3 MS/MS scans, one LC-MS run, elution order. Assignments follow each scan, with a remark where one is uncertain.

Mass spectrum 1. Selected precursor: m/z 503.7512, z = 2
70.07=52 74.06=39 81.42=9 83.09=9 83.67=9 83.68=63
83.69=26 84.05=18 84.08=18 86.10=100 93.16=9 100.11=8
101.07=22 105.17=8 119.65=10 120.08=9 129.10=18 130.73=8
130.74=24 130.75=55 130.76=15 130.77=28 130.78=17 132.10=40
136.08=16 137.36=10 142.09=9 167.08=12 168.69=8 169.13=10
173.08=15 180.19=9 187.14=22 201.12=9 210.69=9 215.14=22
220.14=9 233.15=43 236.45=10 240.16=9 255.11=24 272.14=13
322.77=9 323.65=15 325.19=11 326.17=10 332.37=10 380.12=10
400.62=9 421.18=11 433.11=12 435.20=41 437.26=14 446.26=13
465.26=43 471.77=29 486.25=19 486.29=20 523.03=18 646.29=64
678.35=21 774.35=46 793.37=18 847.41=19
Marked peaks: 86.10 imm(L/I), 646.29 b5, 70.07 imm(P), 774.35 b6, 233.15 y2, 435.20 b3, 132.10 y1, 74.06 imm(T), 255.11 b2-17, 101.07 imm(Q), 215.14 y2-18, 84.05 imm(Q-17), 136.08 imm(Y), 323.65 b5(2+), 272.14 b2
Match: DRYPNQTL (prob. 0.80)
Neutral mass: 1005.488 Da

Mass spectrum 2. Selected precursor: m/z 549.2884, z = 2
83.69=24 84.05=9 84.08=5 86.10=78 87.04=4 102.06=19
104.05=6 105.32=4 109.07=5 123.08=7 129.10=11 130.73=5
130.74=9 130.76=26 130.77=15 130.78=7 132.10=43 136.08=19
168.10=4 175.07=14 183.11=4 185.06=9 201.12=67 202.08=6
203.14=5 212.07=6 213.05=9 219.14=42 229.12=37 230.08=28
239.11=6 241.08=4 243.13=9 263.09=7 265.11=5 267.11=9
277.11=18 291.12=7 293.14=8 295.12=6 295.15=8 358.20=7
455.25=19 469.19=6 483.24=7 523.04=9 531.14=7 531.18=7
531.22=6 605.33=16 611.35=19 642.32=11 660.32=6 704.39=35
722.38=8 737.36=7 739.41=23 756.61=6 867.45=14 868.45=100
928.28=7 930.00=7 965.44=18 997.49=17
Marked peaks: no ion series assigned
Match: none found
Neutral mass: 1096.562 Da

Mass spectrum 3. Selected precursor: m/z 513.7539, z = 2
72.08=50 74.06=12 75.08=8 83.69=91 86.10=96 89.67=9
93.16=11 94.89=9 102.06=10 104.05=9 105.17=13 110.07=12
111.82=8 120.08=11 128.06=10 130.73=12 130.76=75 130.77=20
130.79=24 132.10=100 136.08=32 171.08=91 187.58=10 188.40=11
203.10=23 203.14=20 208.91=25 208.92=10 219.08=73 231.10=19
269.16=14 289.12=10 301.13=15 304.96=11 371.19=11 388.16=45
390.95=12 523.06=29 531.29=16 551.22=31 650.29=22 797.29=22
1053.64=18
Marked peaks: no ion series assigned
Match: unknown
Neutral mass: 1025.493 Da

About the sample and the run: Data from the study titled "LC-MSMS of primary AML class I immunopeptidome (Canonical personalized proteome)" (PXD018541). Species: Homo sapiens. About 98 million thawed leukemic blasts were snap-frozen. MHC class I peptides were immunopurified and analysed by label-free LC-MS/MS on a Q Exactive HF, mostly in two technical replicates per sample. Conditions of this sample: material: leukemic blasts; clinical group: acute myeloid leukemia; extract: MHC class I peptides. No protease step here; the peptides were measured undigested. The mass spectrometer was Q Exactive HF.